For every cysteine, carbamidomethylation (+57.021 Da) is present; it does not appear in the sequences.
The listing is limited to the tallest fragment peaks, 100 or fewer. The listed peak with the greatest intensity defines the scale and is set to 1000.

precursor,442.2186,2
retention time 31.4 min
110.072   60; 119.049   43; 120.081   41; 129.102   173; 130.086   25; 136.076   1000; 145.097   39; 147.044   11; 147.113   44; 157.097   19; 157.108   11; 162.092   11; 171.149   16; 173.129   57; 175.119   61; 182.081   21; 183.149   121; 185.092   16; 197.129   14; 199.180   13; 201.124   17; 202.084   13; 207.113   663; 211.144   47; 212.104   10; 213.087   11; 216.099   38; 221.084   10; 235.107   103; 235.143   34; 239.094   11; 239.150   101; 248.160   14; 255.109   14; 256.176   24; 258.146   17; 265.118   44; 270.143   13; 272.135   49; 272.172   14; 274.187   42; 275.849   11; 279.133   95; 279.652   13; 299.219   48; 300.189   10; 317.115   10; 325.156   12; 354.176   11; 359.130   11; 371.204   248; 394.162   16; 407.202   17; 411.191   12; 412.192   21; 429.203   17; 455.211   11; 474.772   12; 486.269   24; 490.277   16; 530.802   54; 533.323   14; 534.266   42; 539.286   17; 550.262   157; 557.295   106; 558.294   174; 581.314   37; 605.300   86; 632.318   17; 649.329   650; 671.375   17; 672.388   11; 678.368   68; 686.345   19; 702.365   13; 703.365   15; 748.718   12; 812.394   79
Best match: AYVRDPY
Certainty: very strong, 98%
Chemical formula: C41H58N10O12
Calculated mass: 882.4236 Da
Species: Homo sapiens
Neutral mass: 882.423 Da
Residues the ladder does not order: none
Labelled peaks:
ion	m/z
imm Y	136.076
y1	182.081
internal DP-CO	185.092
a2	207.113
internal DP	213.087
b2	235.107
internal VR	256.176
internal RD	272.135
y2	279.133
internal VRD	371.204
y3	394.162
b4	490.277
internal YVRD	534.266
y4	550.262
b5	605.300
y5	649.329
b6	702.365
y6	812.394

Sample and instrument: Species of origin: Homo sapiens. Spectra were acquired by HCD fragmentation.